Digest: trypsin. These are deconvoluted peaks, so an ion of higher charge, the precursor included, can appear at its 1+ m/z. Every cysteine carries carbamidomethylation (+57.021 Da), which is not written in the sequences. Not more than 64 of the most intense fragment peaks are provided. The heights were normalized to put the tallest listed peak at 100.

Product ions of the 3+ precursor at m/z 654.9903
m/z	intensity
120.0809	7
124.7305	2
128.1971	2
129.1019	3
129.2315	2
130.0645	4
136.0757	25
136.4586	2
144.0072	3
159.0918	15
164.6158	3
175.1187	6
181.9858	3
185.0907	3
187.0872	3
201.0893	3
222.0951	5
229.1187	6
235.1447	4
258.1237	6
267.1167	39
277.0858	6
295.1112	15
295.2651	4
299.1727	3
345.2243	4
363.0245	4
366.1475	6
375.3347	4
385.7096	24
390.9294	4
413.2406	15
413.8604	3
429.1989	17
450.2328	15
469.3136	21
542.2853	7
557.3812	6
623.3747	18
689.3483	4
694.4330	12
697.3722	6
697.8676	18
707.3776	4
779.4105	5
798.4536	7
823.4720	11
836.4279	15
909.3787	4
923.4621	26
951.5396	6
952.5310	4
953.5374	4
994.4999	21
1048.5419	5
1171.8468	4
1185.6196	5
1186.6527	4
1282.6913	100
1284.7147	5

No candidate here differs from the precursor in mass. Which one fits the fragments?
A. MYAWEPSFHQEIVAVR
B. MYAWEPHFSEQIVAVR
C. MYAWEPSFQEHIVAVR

Candidate C: MYAWEPSFQEHIVAVR.

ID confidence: firm
Assigned peaks:
* 1282.6913 = y(11)
* 267.1167 = a(2)
* 136.0757 = immonium Y
* 697.8676 = y(12)-17^2
* 295.1112 = b(2)
* 159.0918 = immonium W
* 694.4330 = y(6)
* 823.4720 = y(7)
* 120.0809 = immonium F
* 366.1475 = b(3)
* 175.1187 = y(1)
* 951.5396 = y(8)
* 557.3812 = y(5)
* 697.3722 = y(12)-18^2
* 258.1237 = internal AW
* 1185.6196 = y(10)
* 345.2243 = y(3)
* 185.0907 = internal PS